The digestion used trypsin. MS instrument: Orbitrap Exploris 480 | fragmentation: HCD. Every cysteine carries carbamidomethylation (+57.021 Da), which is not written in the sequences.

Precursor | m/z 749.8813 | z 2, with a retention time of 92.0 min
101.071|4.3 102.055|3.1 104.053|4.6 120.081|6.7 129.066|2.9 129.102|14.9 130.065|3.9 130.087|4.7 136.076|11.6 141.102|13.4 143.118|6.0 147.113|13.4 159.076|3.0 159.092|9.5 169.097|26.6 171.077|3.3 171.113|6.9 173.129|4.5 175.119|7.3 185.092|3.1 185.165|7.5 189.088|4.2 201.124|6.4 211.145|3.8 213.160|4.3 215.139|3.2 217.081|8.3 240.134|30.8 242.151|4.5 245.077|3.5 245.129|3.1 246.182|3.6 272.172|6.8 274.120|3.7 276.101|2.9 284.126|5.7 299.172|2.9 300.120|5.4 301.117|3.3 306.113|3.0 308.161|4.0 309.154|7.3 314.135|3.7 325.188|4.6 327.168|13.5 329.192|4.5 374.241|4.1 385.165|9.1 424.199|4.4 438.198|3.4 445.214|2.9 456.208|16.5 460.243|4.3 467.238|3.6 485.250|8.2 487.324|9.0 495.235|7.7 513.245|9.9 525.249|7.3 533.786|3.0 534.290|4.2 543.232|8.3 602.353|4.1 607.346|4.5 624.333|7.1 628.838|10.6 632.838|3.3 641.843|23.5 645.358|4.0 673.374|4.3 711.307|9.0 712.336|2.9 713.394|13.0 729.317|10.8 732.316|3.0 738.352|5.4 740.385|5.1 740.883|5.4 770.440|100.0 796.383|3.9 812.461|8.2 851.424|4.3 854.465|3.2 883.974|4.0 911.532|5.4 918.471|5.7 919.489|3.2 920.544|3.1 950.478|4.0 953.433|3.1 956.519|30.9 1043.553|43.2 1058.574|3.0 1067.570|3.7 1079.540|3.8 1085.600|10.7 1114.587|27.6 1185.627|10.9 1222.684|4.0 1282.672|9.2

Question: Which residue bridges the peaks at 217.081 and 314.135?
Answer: The gap comes to 97.054. The residue that fits is proline (P), residue mass 97.053.

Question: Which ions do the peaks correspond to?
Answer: 770.44 y7, 1043.55 y9, 956.52 y8, 240.13 internal-PAA, 1114.59 y10, 169.10 internal-PA, 641.84 y12²⁺, 456.21 b5, 129.10 y1-H2O, 327.17 internal-PAAS, 141.10 internal-PA-CO, 147.11 y1, 1185.63 y11, 729.32 b7, 513.25 internal-PAASW, 159.09 imm(W), 1282.67 y12, 487.32 y4, 711.31 b7-H2O, 217.08 b2, 624.33 internal-PADLQV, 284.13 internal-DPA, 740.88 precursor-H2O²⁺, 130.09 y1-NH3, 242.15 internal-LQ, 101.07 imm(Q), 189.09 a2, 602.35 y5, 374.24 y3, 274.12 internal-SW, 314.14 b3, 246.18 y2, 438.20 b5-H2O, 632.84 y12-H2O²⁺, 159.08 internal-AS

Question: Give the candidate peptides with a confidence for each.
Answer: TDPAASWPADLQVK
Posterior probability: 99%

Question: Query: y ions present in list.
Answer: y1, y2, y3, y4, y5, y7, y8, y9, y10, y11 and y12.